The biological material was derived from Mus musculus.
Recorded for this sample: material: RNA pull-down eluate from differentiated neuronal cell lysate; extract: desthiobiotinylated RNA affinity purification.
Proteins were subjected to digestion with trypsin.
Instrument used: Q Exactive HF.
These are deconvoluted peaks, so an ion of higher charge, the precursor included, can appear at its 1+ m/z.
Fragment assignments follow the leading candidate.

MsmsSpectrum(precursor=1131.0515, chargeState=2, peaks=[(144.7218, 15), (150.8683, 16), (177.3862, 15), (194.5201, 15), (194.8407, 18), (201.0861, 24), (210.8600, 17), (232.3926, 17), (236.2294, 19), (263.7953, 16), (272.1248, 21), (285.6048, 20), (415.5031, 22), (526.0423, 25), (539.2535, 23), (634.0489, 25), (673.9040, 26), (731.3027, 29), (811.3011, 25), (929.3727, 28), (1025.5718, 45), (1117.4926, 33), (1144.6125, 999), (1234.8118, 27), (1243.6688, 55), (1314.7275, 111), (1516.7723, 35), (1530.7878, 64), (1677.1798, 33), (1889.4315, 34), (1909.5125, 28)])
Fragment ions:
1144.6125  y11
1243.6688  y12
1314.7275  y13
1530.7878  y15
201.0861  b2
272.1248  b3
731.3027  b7
1117.4926  b11
929.3727  b9-H2O
First choice: AEAMQEASEAVPSGMLSVLGQR
How sure: high
Modifications: none; Calculated monoisotopic mass: 2260.0828 Da; Error: +2.5 ppm; Share of listed intensity explained: 73%; Source protein: Malonyl-CoA-acyl carrier protein transacylase, mitochondrial (Mcat, Q8R3F5); Position in protein: 177-198; Protein's organism: Mus musculus; Measured neutral mass: 2260.088 Da; Residues the ladder does not order: A1-E2, M4-A7, S8-E9, P12-R22